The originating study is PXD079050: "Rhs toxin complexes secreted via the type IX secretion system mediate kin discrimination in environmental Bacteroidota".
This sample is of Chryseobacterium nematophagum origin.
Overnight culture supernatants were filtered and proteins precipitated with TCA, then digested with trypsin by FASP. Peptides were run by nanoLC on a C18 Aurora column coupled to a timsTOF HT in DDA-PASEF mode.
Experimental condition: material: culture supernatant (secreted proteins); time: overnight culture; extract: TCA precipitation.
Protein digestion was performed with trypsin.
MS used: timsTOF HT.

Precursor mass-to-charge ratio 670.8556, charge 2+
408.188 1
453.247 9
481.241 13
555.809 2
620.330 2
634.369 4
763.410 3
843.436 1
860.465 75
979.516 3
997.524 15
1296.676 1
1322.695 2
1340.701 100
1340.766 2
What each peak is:
- a4, 453.247
- b4, 481.241
- y10++, 555.809
- y11++, 620.330
- y6, 634.369
- y7, 763.410
- y8-NH3, 843.436
- y8, 860.465
- y9-H2O, 979.516
- y9, 997.524
- parent, 1340.701
ID: TELHPEGAIFAR (0.99)
Modified residues: none | Matched intensity: 97% | Bonds covered: 6 of 11 | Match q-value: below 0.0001 | Observed mass: 1339.697 Da